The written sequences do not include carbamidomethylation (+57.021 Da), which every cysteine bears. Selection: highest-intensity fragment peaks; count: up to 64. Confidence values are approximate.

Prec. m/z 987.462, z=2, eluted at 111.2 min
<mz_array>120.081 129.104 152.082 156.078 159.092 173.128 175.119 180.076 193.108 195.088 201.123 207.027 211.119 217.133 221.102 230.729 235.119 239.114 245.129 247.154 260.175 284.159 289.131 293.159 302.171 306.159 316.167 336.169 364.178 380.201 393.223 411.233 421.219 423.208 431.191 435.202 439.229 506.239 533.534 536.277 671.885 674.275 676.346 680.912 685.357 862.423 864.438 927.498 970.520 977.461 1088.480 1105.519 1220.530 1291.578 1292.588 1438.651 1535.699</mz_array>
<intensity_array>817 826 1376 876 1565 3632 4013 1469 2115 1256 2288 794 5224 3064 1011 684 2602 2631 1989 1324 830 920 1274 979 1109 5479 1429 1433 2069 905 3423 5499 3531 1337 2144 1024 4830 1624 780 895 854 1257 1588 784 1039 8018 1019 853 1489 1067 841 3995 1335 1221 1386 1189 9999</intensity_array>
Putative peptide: SLTHPFADQDWAVAEMR (99%)
Modified residues: none
Elemental formula: C87H128N24O27S
Calculated monoisotopic mass: 1972.9101 Da
Matched intensity: 77%
Cleavages seen: 14 of 16
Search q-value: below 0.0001
Organism: Proteus mirabilis
Observed mass: 1972.909 Da
Marked peaks: Imm-F (120.081), Imm-W (159.092), a2 (173.128), y1 (175.119), b2 (201.123), internal TH-28 (211.119), internal PF-28 (217.133), internal TH-18 (221.102), internal HP (235.119), internal TH (239.114), internal PF (245.129), b3-18 (284.159), y2-17 (289.131), b3 (302.171), y2 (306.159), internal PFA (316.167), internal THP (336.169), a4 (411.233), b4-18 (421.219), internal PFAD (431.191), y3 (435.202), b4 (439.229), y4 (506.239), b5 (536.277), internal PFADQD (674.275), y6 (676.346), y7 (862.423), y8 (977.461), y9-17 (1088.480), y9 (1105.519), y10 (1220.530), y11 (1291.578), y11 M+1 (1292.588), y12 (1438.651), y13 (1535.699)

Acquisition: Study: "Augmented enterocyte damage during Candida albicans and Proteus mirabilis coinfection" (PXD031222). The study's record names Candida albicans and Proteus mirabilis HI4320. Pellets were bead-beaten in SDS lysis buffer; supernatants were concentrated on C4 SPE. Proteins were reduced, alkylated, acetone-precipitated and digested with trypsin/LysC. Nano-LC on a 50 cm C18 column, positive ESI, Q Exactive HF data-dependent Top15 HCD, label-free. The sample: strain: HI4320; medium: KBM cell culture medium; treatment: none (unconditioned medium); time: 5 h. The peptides result from digestion with trypsin. The measurements were made on Q Exactive HF.